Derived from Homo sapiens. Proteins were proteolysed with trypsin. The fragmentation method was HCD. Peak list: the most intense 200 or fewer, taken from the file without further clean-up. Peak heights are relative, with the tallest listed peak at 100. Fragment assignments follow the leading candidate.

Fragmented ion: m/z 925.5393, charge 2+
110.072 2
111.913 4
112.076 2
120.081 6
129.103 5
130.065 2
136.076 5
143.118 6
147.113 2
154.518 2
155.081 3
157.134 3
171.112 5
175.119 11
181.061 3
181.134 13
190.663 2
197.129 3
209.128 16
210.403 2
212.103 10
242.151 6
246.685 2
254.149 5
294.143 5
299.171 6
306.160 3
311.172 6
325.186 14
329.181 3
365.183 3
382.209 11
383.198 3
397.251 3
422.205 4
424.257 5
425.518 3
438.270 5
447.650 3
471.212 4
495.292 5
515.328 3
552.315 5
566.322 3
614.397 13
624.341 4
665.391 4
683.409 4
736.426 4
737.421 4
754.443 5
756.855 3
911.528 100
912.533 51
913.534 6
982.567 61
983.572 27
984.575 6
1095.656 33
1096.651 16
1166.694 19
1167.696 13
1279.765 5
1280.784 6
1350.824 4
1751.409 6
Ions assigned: 143.118 a2, 171.112 b2, 175.119 y1, 242.151 int(LQ), 299.171 b3, 311.172 int(QLS-H2O), 329.181 int(QLS), 515.328 y4, 552.315 b6-H2O, 614.397 y5, 665.391 b7-H2O, 683.409 b7, 736.426 b8-H2O, 737.421 b8-NH3, 754.443 b8, 911.528 y8, 912.533 y8 isotope, 913.534 y8 2nd isotope, 982.567 y9, 983.572 y9 isotope, 984.575 y9 2nd isotope, 1095.656 y10, 1096.651 y10 isotope, 1166.694 y11, 1167.696 y11 isotope, 1279.765 y12, 1350.824 y13
Rank 1: GLQLSALALAPAEVQVLR selected as M+1
Conf.: 90%
Molecular formula: C83H145N23O24
Matched intensity: 70%
Backbone bonds with an ion: 11 of 17
Organism: Homo sapiens
Residues the ladder does not order: G1-L2, L4-S5, P11-E13, Q15-L17